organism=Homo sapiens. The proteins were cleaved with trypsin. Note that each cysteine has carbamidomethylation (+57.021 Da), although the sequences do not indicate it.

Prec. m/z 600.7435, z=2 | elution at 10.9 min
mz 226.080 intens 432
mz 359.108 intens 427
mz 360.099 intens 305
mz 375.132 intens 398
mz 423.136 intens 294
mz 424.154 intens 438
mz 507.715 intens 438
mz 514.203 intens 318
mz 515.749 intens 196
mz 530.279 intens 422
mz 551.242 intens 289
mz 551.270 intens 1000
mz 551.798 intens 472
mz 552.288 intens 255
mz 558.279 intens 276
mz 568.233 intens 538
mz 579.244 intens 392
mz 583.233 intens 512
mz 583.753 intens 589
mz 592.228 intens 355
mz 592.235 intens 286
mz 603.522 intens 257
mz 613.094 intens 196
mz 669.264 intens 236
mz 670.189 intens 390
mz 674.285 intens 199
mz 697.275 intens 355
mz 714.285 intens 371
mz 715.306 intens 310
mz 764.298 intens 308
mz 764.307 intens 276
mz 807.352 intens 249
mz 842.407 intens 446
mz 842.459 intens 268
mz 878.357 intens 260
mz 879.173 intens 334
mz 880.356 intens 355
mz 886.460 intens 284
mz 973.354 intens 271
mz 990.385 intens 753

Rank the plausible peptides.
- GHQNNYKPY(ph), secure

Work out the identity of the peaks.
842.407: b7
359.108: y2
714.285: b6
697.275: b6-NH3
764.298: y5
551.242: b5
592.235: precursor-NH3^2+
878.357: y6

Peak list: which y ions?
y2, y5 and y6.

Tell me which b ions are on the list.
b5, b6 and b7.

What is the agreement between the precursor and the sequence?
Referenced to the computed m/z of 600.7453, the error is -3.0 ppm.